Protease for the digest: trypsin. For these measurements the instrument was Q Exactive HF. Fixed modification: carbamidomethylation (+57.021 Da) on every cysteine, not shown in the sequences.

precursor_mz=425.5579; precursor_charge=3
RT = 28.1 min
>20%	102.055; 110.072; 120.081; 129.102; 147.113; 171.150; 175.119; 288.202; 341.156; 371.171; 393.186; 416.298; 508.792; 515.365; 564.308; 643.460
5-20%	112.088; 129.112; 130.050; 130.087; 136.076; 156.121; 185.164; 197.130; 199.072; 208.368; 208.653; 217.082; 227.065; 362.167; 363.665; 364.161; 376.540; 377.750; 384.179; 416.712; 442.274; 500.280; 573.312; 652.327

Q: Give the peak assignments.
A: y1 +R = 175.119 | y2 +L = 288.202 | y3 +K = 416.298 | y3²⁺ = 208.653 | y4 +V = 515.365 | y5 +K = 643.460 | y8²⁺ +DEE = 508.792 | y9²⁺ +E = 573.312 | b1 +[+42.0106]-S = 130.050 | y6-H2O²⁺ = 377.750 | y7-H2O²⁺ = 442.274 | y8-NH3²⁺ = 500.280 | y9-H2O²⁺ = 564.308 | a1 = 102.055 | R-NH3 immonium = 112.088 | R immonium = 129.112

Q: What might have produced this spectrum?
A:
1) [+42.0106]-SEDEEKVKLR | 0.99

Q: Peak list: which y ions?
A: y1, y2, y3, y4, y5, y8 and y9.

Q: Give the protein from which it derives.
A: Syntaxin-17 (STX17, P56962), residues 2 to 11.

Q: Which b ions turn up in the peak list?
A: b1.

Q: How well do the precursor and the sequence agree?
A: The calculated m/z is 425.5577, so the error is +0.4 ppm.